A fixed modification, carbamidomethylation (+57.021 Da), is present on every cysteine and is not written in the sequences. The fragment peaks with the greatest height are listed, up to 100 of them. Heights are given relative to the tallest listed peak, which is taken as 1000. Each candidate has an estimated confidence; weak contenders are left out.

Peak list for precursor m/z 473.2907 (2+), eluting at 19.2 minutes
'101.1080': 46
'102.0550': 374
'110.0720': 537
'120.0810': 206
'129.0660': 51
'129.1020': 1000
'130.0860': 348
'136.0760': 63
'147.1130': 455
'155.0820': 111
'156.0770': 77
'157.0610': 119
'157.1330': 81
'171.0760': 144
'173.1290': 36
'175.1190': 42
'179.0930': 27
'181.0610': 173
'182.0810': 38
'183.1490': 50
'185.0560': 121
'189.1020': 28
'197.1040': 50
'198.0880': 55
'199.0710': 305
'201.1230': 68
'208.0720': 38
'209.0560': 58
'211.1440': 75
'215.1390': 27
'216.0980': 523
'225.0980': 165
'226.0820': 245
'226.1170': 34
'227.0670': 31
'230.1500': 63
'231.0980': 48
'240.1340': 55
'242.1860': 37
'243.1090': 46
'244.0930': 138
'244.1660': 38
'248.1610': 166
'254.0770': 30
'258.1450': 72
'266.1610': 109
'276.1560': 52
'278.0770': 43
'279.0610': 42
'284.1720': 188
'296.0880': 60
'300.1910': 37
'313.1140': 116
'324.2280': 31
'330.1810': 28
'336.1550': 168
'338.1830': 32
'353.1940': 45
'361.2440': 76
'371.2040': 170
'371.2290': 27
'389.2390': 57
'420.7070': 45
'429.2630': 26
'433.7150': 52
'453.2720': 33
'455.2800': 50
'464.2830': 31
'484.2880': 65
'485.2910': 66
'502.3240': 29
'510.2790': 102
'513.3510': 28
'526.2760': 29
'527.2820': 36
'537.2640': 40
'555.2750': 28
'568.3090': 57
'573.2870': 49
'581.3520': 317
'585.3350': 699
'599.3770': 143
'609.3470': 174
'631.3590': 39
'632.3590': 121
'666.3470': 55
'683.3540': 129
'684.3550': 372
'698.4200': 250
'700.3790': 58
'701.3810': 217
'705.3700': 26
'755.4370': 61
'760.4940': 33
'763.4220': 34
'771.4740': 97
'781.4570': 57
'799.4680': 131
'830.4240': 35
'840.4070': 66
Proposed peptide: no peptide assigned
Observed mass: 944.567 Da

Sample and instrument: Proteins were digested with trypsin. The mass spectrometer used for acquisition was Q Exactive HF-X.